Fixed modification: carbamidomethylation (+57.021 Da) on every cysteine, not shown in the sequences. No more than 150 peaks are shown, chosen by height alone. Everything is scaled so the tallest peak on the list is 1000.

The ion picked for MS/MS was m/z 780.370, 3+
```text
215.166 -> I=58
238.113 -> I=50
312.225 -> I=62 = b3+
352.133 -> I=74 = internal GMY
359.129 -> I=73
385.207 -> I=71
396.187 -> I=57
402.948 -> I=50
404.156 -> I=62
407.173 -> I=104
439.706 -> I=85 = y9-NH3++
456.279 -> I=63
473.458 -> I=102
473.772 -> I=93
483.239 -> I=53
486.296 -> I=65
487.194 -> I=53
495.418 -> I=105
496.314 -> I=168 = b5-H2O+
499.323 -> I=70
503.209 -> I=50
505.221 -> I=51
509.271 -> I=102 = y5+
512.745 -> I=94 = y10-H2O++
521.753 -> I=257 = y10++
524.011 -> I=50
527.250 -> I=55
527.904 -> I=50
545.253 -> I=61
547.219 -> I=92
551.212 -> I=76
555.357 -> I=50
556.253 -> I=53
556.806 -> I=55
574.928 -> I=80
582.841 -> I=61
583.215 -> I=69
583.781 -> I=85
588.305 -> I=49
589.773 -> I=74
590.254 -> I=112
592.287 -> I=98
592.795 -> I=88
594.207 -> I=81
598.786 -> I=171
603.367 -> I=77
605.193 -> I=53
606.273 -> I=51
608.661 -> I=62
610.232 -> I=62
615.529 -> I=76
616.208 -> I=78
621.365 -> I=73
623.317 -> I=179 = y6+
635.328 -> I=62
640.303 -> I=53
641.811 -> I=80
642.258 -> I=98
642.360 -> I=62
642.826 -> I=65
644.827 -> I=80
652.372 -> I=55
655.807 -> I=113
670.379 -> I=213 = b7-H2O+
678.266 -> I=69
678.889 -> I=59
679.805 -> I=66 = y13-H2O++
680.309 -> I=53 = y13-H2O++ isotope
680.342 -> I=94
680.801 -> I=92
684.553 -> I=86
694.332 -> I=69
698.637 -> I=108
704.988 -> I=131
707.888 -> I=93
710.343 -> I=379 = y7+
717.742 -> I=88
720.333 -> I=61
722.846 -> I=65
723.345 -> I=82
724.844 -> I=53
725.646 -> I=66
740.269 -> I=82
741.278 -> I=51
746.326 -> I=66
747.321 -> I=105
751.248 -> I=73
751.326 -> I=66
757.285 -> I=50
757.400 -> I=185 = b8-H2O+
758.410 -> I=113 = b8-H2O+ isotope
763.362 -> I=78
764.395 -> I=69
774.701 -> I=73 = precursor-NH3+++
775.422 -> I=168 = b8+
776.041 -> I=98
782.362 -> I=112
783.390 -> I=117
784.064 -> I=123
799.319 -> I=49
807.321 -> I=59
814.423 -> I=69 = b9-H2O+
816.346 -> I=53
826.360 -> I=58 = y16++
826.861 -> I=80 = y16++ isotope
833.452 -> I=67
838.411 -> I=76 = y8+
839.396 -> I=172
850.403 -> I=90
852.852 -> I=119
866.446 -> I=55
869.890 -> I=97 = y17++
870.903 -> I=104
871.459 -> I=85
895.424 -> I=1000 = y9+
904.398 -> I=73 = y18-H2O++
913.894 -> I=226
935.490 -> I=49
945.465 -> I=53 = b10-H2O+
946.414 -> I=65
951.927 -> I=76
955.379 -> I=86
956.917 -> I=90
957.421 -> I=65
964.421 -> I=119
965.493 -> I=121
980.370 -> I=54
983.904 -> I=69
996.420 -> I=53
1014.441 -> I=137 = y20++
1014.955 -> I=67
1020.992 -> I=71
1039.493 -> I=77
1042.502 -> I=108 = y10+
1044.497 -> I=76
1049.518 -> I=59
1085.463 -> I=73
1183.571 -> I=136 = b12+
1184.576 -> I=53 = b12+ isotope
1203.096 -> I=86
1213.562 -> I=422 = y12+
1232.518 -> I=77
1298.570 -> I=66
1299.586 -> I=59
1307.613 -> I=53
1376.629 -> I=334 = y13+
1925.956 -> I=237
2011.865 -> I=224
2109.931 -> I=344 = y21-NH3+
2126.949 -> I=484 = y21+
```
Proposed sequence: IVVTTSSSGMYGNFGQSNYGAAK (prob. 99%)
Modified residues: none
Molecular formula: C101H155N27O35S
Theoretical neutral mass: 2338.0900 Da
Explained intensity: 38%
Backbone bonds with an ion: 14 of 22
Protein match: Short-chain alcohol dehydrogenase (CCNA_02178, A0A0H3C9R0)
Precursor neutral mass: 2338.088 Da
Order taken from the database: I1-V2, T4-S6, G9-M10, Y19-K23

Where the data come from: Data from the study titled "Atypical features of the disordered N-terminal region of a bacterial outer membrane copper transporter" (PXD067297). Source organism: Caulobacter vibrioides NA1000. Recorded for this sample: strain: NA1000; medium: PYE. The peptides result from digestion with trypsin. The data come from timsTOF Pro.